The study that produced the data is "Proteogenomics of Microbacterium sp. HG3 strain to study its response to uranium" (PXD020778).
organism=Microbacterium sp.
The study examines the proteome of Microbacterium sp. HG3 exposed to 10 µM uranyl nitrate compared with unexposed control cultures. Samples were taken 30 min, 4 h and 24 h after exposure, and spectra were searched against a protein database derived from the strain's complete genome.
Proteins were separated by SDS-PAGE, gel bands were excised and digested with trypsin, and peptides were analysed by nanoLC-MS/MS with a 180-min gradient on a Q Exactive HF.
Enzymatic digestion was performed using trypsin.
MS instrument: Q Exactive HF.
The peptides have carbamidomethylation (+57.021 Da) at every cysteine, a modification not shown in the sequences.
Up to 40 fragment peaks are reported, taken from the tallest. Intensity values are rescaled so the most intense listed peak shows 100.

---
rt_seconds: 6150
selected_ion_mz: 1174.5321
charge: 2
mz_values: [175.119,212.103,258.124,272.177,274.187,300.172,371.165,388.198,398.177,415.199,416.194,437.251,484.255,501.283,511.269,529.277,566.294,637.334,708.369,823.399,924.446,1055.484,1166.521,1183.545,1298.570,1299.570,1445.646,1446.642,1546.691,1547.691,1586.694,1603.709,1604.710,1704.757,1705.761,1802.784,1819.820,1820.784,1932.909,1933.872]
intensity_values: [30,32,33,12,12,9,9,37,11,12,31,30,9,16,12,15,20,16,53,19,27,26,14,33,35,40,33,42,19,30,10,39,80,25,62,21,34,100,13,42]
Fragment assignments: 175.119 is y1; 274.187 is y2; 437.251 is y3; 566.294 is y4; 637.334 is y5; 708.369 is y6; 823.399 is y7; 924.446 is y8; 1055.484 is y9; 1183.545 is y10; 1298.570 is y11; 1445.646 is y12; 1546.691 is y13; 1603.709 is y14; 1704.757 is y15; 416.194 is b4; 529.277 is b5; 1166.521 is y10-NH3; 1586.694 is y14-NH3; 212.103 is b3-H2O; 511.269 is b5-H2O; 388.198 is a4; 501.283 is a5; 258.124 is internal AW; 272.177 is internal WL-CO; 300.172 is internal WL; 415.199 is internal WLD; 1299.570 is y11+i; 1446.642 is y12+i; 1547.691 is y13+i
Suggested sequence: GTAWLDTGTFDQMTDAAEYVR
P(correct): 0.99
Mods: none; Elemental formula: C102H150N26O36S; Calculated mass: 2347.0427 Da; Precursor error: +3.0 ppm; Matched intensity: 67%; Backbone bonds with an ion: 17 of 20; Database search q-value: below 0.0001; Measured neutral mass: 2347.050 Da; Residues the ladder does not order: G1-W4